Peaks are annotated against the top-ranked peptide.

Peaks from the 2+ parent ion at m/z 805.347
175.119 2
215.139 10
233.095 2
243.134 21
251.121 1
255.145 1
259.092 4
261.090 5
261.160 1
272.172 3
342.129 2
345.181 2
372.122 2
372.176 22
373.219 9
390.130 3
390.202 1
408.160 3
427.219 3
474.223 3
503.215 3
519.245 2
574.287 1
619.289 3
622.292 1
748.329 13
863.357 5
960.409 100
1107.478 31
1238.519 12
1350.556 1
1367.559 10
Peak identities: y(1) (175.119) | a(2) (215.139) | int EM-CO (233.095) | b(2) (243.134) | y(2)-NH3 (255.145) | int EE (259.092) | int EM (261.090) | y(2) (272.172) | int PDE (342.129) | int EEM-H2O (372.122) | b(3) (372.176) | y(3) (373.219) | int EEM (390.130) | int EMF (408.160) | b(4) (503.215) | y(5) (619.289) | y(6) (748.329) | y(7) (863.357) | y(8) (960.409) | y(9) (1107.478) | y(10) (1238.519) | y(11) (1367.559)
First choice: LEEMFPDEMDTPR
Conf.: 99%
Modified residues: none; Molecular formula: C68H104N16O25S2; Organism: Mus musculus; Observed mass: 1608.679 Da

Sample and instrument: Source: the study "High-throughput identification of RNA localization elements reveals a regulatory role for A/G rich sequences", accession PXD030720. Sample source (organism): Mus musculus. Recorded for this sample: material: RNA pull-down eluate from differentiated neuronal cell lysate; extract: desthiobiotinylated RNA affinity purification. Protein digestion was performed with trypsin. Spectra from Q Exactive HF. The peak lists were processed by MaxQuant, which moves fragments of known charge to their 1+ m/z.